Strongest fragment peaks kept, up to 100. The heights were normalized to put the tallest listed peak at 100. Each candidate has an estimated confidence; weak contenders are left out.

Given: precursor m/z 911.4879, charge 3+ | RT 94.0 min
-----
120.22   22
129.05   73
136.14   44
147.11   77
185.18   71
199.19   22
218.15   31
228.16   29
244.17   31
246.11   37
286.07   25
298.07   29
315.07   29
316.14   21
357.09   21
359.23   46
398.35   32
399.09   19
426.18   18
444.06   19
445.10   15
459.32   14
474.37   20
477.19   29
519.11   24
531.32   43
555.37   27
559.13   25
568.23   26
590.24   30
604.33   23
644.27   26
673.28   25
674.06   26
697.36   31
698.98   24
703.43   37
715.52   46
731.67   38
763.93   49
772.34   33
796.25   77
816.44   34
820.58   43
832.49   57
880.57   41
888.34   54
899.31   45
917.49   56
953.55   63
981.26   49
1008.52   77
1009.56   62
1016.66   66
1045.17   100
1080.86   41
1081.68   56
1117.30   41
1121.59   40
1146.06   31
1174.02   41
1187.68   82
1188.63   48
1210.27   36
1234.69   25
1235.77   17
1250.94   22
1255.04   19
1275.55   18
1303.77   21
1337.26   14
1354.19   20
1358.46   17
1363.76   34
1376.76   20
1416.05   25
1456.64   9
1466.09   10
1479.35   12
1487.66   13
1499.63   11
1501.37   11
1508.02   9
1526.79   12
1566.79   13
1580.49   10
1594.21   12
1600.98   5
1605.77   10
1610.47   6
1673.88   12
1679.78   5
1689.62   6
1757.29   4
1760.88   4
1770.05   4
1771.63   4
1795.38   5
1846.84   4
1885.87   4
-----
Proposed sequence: AGADEEKAETARLSSFIGAIAIGDLVK (0.99)
Calculated monoisotopic mass: 2731.4392 Da
Mass error: +1.0 ppm
Matched intensity: 38%
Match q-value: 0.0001
Measured neutral mass: 2731.442 Da
Peak annotations: {"F immonium": 120.22, "b(2)": 129.05, "y(1)": 147.11, "y(2)-H2O": 228.16, "y(2)": 246.11, "b(4)": 315.07, "y(3)": 359.23, "b(5)-H2O": 426.18, "b(5)": 444.06, "y(4)": 474.37, "b(14)+++": 477.19, "y(5)": 531.32, "y(6)": 644.27, "a(7)": 673.28, "b(21)+++": 697.36, "y(7) or b(14)++": 715.52, "y(22)+++": 763.93, "b(8)": 772.34, "b(16)++": 832.49, "b(18)++": 917.49, "y(19)++": 981.26, "y(20)++": 1016.66, "b(21)++": 1045.17, "y(21)++": 1080.86, "b(24)++": 1187.68, "y(13)": 1303.77}

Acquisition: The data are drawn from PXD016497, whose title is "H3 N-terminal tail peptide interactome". Material from Xenopus laevis was analysed. The sample: material: egg extract; extract: biotinylated H3.3 N-terminal tail peptide pull-down, streptavidin beads. The protease used was trypsin. Acquired on Orbitrap Fusion with HCD. Fragment masses are of low resolution, good to about 0.5 m/z.